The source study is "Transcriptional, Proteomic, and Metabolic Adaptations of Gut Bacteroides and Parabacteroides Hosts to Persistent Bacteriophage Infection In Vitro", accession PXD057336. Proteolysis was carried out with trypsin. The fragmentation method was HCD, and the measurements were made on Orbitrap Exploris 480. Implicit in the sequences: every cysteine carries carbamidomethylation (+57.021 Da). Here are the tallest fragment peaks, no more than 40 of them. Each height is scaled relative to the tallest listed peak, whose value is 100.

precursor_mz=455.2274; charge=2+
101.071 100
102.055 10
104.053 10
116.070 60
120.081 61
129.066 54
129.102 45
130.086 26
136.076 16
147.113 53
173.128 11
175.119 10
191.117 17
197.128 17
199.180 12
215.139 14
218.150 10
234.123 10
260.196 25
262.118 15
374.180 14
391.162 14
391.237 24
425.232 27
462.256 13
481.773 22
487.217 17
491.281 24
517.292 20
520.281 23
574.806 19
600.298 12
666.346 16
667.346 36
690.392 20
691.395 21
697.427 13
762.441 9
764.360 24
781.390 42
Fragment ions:
a2 101.07
Imm-F 120.08
b2 129.07
y1 147.11
y1-18 129.10
y6 781.39
y5 667.35
y1-17 130.09
y2 260.20
y6-17 764.36
y3 391.24
y4 520.28
internal NF 262.12
internal NFE 391.16
Imm-M 104.05
internal NF-28 234.12
Imm-E 102.06
Best candidate: GANFEMLK
Confidence: 0.99
Other possibilities: nothing close
Elemental formula: C40H64N10O12S; Calculated monoisotopic mass: 908.4426 Da; Error: -2.6 ppm; Intensity explained: 58%; Backbone bonds with an ion: 6 of 7; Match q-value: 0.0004; Observed mass: 908.440 Da; Residues whose order the peaks leave open: G1-A2